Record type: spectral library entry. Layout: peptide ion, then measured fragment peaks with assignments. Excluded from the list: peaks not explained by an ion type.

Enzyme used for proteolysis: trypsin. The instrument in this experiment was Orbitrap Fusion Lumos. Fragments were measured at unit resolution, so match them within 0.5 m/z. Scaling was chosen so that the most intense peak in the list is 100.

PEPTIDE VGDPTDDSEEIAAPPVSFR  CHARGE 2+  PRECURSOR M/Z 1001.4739
409.2 6 y3
470.3 4 b5
585.3 5 b6
605.3 8 y5
684.6 4 y6-18
685.4 9 y6-17
702.4 100 y6
773.5 37 y7
774.3 12 y7 13C
844.5 50 y8
916.4 6 b9
957.6 26 y9
1027.5 6 b10-18
1045.5 10 b10
1086.7 21 y10
1158.6 4 b11
1215.7 15 y11
1229.6 5 b12
1302.8 23 y12
1417.7 14 y13
1532.8 15 y14
1633.9 7 y15
1731.0 6 y16
Estimated confidence: very strong

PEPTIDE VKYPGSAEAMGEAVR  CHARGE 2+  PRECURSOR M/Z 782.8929
228.2 8 b2
373.3 3 b3-18
391.3 14 b3
513.3 3 y5-18
531.2 5 y5
587.9 23 y12^2+
669.6 24 y13^2+
733.5 11 y7
862.5 7 y8
933.6 6 y9
1020.6 6 y10
1077.6 13 y11
1174.6 100 y12
1337.7 23 y13
Estimated confidence: very strong

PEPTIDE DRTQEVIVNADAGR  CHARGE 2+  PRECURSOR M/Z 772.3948
175.2 5 y1
255.1 5 b2-17
272.2 4 b2
303.2 39 y3
501.3 8 b4
602.3 5 a5
603.4 8 y6
613.3 9 b5-17
630.4 10 b5
702.3 13 y7
715.1 97 y13^2+
729.4 10 b6
815.5 16 y8
842.5 9 b7
914.5 22 y9
941.6 10 b8
1043.6 10 y10
1055.6 9 b9
1126.7 13 b10
1171.7 11 y11
1224.6 6 b11-17
1241.7 100 b11
1272.7 16 y12
1369.8 11 b13
Estimated confidence: very strong

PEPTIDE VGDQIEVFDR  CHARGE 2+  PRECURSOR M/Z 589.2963
175.1 6 y1
244.1 7 a3
400.2 9 b4
437.3 11 y3
485.3 5 a5
513.3 5 b5
536.3 19 y4
580.0 100 precursor-18^2+
647.4 8 y5-18
665.4 56 y5
778.5 40 y6
860.5 3 a8
889.5 9 y7-17
906.5 12 y7
1021.5 17 y8
1078.6 39 y9
Estimated confidence: very strong